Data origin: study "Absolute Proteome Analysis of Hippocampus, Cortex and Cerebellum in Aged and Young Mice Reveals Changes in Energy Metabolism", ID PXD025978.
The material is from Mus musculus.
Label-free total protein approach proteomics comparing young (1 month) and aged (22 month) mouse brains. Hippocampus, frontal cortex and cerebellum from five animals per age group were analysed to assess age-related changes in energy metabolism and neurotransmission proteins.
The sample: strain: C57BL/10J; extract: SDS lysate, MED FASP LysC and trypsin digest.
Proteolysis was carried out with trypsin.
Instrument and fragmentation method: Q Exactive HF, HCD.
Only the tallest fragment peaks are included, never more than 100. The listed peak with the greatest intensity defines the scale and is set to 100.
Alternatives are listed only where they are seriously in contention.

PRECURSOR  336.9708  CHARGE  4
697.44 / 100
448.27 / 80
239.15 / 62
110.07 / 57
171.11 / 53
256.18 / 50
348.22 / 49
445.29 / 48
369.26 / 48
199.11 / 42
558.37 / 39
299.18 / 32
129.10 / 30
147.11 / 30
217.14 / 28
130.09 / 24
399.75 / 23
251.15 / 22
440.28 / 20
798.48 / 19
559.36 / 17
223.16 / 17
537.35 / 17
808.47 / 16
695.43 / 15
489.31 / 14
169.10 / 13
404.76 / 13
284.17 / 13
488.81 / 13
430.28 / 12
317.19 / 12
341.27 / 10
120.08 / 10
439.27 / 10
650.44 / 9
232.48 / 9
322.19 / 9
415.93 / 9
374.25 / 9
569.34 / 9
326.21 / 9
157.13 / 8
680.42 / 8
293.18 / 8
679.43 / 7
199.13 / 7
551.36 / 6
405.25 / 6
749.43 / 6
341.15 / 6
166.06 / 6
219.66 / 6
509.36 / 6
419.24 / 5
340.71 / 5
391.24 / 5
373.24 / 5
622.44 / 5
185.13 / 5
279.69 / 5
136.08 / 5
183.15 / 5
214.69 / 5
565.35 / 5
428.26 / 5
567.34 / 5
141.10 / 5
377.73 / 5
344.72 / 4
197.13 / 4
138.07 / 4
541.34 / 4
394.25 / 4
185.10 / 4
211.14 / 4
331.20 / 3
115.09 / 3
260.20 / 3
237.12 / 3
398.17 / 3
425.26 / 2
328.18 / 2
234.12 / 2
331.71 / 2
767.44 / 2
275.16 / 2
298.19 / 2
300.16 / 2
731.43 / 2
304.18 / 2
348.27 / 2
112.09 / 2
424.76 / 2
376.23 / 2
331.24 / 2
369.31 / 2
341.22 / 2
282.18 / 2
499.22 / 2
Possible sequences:
1. VRLPALHIAARK - near certain
Modifications: none
Calculated mass: 1343.8514 Da
Precursor mass error: +2.0 ppm
Share of listed intensity explained: 55%
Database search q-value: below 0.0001
Observed mass: 1343.854 Da
Explained peaks: 147.11 [y1]; 374.25 [y3]; 445.29 [y4]; 558.37 [y5]; 279.69 [y5 2+]; 695.43 [y6]; 348.22 [y6 2+]; 232.48 [y6 3+]; 404.76 [y7 2+]; 440.28 [y8 2+]; 488.81 [y9 2+]; 326.21 [y9 3+]; 415.93 [y11 3+]; 256.18 [b2]; 369.26 [b3]; 185.13 [b3 2+]; 537.35 [b5]; 650.44 [b6]; 394.25 [b7 2+]; 129.10 [y1-H2O]; 130.09 [y1-NH3]; 428.26 [y4-NH3]; 541.34 [y5-NH3]; 239.15 [b2-NH3]; 120.08 [b2-NH3 2+]; 341.27 [a3]; 509.36 [a5]; 622.44 [a6]; 141.10 [internal-PA-CO]; 169.10 [internal-PA]; 183.15 [internal-LP-CO]; 211.14 [internal-LP]; 223.16 [internal-LH-CO]; 251.15 [internal-LH]; 282.18 [internal-LPA]; 299.18 [internal-AAR]; 322.19 [internal-ALH]; 419.24 [internal-PALH]; 110.07 [imm. H]; 112.09 [imm. R-NH3]; 489.31 [y9 2+ iso1]